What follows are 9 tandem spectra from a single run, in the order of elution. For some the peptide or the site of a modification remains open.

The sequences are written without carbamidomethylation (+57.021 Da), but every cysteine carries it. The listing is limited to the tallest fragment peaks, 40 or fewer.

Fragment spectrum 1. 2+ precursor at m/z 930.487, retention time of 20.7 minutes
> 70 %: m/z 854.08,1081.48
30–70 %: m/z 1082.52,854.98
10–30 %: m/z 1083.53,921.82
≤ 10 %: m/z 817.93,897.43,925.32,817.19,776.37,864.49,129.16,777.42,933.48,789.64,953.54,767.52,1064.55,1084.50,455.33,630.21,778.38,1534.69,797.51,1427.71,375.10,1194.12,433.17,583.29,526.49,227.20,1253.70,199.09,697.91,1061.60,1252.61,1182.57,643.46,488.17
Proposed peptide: IIVGDATEKGEAQDASKK
Match confidence: good, 90%
Alternatives: none
Annotated peaks:
| m/z | ion |
|---|---|
| 129.16 | y(1)-H2O |
| 199.09 | a(2) |
| 227.20 | b(2) |
| 433.17 | y(4) |
| 921.82 | p-H2O++ |
| 933.48 | y(9) |
| 1061.60 | y(10) |
| 1427.71 | b(14) |
| 1534.69 | y(15) |

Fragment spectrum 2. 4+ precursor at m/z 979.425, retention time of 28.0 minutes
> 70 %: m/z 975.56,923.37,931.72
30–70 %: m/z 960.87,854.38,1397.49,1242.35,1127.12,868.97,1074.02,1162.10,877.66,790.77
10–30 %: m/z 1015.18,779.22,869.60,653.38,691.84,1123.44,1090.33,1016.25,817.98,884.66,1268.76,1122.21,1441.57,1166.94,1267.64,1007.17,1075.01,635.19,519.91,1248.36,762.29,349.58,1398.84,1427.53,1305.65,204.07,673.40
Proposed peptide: HGSGSGQSSSYSPYGSGSGWSSSRGPYESGSGHSSGLGHR
Match confidence: tentative, 60%
Alternatives: none
Annotated peaks:
| m/z | ion |
|---|---|
| 349.58 | b(8)++ |
| 691.84 | b(14)++ |
| 854.38 | b(10)-H2O |
| 931.72 | y(28)+++ |
| 960.87 | y(29)+++ |
| 1015.18 | y(30)+++ |
| 1122.21 | b(12) |
| 1123.44 | y(22)++ |
| 1166.94 | y(23)++ |
| 1267.64 | y(13) |
| 1397.49 | y(28)++ |

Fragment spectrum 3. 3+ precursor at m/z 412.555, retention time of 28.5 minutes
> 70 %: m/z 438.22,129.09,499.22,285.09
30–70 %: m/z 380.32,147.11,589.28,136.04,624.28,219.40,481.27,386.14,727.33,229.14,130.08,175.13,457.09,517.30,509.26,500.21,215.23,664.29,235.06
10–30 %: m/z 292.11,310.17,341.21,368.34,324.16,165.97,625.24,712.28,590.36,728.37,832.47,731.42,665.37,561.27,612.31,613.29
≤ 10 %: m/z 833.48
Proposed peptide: HFTILDAPGHK
Match confidence: firm, 98%
Alternatives: none
Annotated peaks:
| m/z | ion |
|---|---|
| 129.09 | y(1)-H2O |
| 147.11 | y(1) |
| 285.09 | b(2) |
| 324.16 | y(3)-NH3 |
| 341.21 | y(3) |
| 386.14 | b(3) |
| 438.22 | y(4) |
| 481.27 | b(4)-H2O |
| 499.22 | b(4) |
| 500.21 | b(4) isotope |
| 509.26 | y(5) |
| 612.31 | b(5) |
| 624.28 | y(6) |
| 625.24 | y(6) isotope |
| 727.33 | b(6) |
| 728.37 | b(6) isotope |
| 832.47 | y(8)-H2O |
| 833.48 | y(8)-H2O isotope |

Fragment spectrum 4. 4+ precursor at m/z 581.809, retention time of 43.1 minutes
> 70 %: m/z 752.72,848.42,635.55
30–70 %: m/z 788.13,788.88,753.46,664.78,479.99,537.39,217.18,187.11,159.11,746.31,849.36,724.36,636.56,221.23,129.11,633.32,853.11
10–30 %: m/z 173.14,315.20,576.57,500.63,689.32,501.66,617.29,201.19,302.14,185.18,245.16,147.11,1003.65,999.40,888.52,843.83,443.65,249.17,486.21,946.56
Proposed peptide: TAAENDFVVLKKDVDAAYLNK
Match confidence: good, 90%
Alternatives: none
Annotated peaks:
| m/z | ion |
|---|---|
| 129.11 | y(1)-H2O |
| 147.11 | y(1) |
| 173.14 | b(2) |
| 537.39 | y(4) |
| 633.32 | y(11)++ |
| 689.32 | y(12)++ |
| 848.42 | b(8) |
| 849.36 | b(8) isotope |

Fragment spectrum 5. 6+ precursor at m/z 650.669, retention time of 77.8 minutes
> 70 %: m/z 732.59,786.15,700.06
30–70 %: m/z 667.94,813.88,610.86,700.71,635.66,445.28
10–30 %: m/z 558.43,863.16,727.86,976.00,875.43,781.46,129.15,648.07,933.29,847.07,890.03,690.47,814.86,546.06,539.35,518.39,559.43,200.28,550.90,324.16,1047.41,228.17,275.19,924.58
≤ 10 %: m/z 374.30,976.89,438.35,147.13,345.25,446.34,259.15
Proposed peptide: HWSDMLANPRRPIAQWHTLQVEEEVDAMLAVKK
Match confidence: good, 90%
Alternatives: none
Annotated peaks:
| m/z | ion |
|---|---|
| 129.15 | y(1)-H2O |
| 147.13 | y(1) |
| 275.19 | y(2) |
| 324.16 | b(2) |
| 345.25 | y(6)++ |
| 374.30 | y(3) |
| 438.35 | y(8)++ |
| 445.28 | y(4) |
| 446.34 | y(4) isotope |
| 558.43 | y(5) |
| 559.43 | y(5) isotope |
| 700.06 | b(17)+++ |
| 813.88 | b(20)+++ or y(21)+++ |
| 847.07 | b(21)+++ |
| 875.43 | y(8) |
| 890.03 | b(22)+++ |
| 976.00 | b(24)+++ |
| 1047.41 | b(26)+++ |

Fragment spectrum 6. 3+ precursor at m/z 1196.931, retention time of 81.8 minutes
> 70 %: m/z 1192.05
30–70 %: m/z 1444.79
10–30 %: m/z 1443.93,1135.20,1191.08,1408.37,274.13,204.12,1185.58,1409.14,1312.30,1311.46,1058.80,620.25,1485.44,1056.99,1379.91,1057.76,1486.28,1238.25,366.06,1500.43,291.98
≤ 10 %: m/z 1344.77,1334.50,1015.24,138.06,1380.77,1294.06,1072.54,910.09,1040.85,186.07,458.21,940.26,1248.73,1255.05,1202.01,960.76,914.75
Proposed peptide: SVSTTNIAGHFNDESPLGLRQILSQSTDSLNMR
Match confidence: good, 90%
Alternatives: none
Annotated peaks:
| m/z | ion |
|---|---|
| 274.13 | b(3) |
| 458.21 | b(5)-H2O |
| 620.25 | y(5) |
| 910.09 | y(16)++ |
| 1015.24 | y(18)++ |
| 1058.80 | y(19)++ |
| 1072.54 | y(29)+++ |
| 1135.20 | y(31)+++ |
| 1191.08 | p-H2O+++ |
| 1311.46 | y(23)++ |
| 1344.77 | b(13) |
| 1379.91 | y(24)++ |
| 1408.37 | y(25)++ |
| 1443.93 | y(26)++ |
| 1485.44 | b(28)++ |
| 1500.43 | y(27)++ |

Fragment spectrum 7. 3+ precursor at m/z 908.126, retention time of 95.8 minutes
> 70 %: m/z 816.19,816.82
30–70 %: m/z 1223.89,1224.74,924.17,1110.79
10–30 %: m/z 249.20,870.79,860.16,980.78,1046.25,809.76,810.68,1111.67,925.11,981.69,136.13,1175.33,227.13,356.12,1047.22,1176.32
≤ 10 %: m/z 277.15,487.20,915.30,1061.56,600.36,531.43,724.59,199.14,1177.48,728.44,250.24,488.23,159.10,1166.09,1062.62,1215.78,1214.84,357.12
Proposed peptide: IYPEEMIQTGISAIDGMNSIARGQK
Match confidence: firm, 99%
Alternatives: none
Annotated peaks:
| m/z | ion |
|---|---|
| 136.13 | immonium Y |
| 249.20 | a(2) |
| 277.15 | b(2) |
| 356.12 | b(3)-H2O |
| 357.12 | b(3)-H2O isotope |
| 531.43 | y(10)++ |
| 724.59 | y(14)++ |
| 809.76 | y(16)++ |
| 816.19 | y(23)+++ |
| 860.16 | y(17)++ or b(16)++ |
| 870.79 | y(24)+++ |
| 924.17 | y(18)++ |
| 980.78 | y(19)++ |
| 1046.25 | y(20)++ |
| 1061.56 | y(10) |
| 1062.62 | y(10) isotope |
| 1110.79 | y(21)++ |
| 1166.09 | y(22)-H2O++ |
| 1175.33 | y(22)++ |
| 1214.84 | y(23)-H2O++ |
| 1223.89 | y(23)++ |

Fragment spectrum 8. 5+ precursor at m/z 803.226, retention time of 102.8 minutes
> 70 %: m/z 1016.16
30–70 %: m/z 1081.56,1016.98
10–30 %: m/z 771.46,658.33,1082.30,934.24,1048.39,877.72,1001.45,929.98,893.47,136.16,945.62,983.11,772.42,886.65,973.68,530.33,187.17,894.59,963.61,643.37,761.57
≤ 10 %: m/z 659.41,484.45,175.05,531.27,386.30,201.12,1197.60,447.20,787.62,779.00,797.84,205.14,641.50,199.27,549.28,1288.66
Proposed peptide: AEIQRFESVHPNIYSIYELLERVEEPVLQNQIR
Match confidence: good, 90%
Alternatives: none
Annotated peaks:
| m/z | ion |
|---|---|
| 136.16 | immonium Y |
| 175.05 | y(1) |
| 201.12 | b(2) |
| 386.30 | y(6)++ |
| 484.45 | y(8)++ |
| 530.33 | y(4) |
| 549.28 | y(9)++ |
| 641.50 | y(5)-NH3 |
| 658.33 | y(5) |
| 659.41 | y(5) isotope |
| 761.57 | b(13)++ |
| 771.46 | y(6) |
| 772.42 | y(6) isotope |
| 886.65 | b(15)++ |
| 929.98 | b(23)+++ |
| 934.24 | b(16)-H2O++ |
| 983.11 | y(16)++ |
| 1048.39 | b(26)+++ |
| 1081.56 | b(27)+++ |
| 1197.60 | b(10) |

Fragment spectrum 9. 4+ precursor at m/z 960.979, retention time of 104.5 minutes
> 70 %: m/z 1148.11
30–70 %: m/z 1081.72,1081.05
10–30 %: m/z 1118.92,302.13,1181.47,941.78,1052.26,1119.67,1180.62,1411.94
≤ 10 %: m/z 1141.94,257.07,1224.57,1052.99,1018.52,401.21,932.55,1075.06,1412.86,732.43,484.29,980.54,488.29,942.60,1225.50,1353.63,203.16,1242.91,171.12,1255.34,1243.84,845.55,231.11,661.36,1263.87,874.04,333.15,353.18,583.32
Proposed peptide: GLMVSLSTDDPLQFHFTKEPLMEEYSIATQVWK
Match confidence: firm, 99%
Alternatives: none
Annotated peaks:
| m/z | ion |
|---|---|
| 171.12 | b(2) |
| 302.13 | b(3) |
| 333.15 | y(2) |
| 401.21 | b(4) |
| 488.29 | b(5) |
| 583.32 | b(6)-H2O |
| 661.36 | y(5) |
| 732.43 | y(6) |
| 845.55 | y(7) |
| 932.55 | y(8) |
| 941.78 | y(23)+++ |
| 1052.26 | y(26)+++ |
| 1075.06 | y(27)-H2O+++ |
| 1081.05 | y(27)+++ |
| 1118.92 | y(28)+++ |
| 1141.94 | y(29)-H2O+++ or y(29)-NH3+++ |
| 1180.62 | y(30)+++ |
| 1224.57 | y(10) |
| 1225.50 | y(10) isotope |
| 1242.91 | y(20)++ |
| 1353.63 | y(11) |
| 1411.94 | y(23)++ |

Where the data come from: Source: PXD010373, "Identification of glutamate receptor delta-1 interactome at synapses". The sample under study is from Mus musculus. Synaptic membranes from P15 brains; IP with anti-GluD1 or rabbit IgG cross-linked to protein G magnetic beads; on-bead trypsin/LysC digestion, C18 StageTip; nanoLC C18 50 cm, 100 min gradient; Orbitrap Fusion, HCD, ion trap MS/MS. Conditions of this sample: strain: Swiss; material: brain synaptic membrane fraction; time: postnatal day 15; extract: immunoprecipitation, on-bead tryptic digest. Protein cleavage by trypsin. Fragmentation was carried out by HCD, with Orbitrap Fusion Lumos as the instrument. Fragment m/z values are accurate only to about 0.5.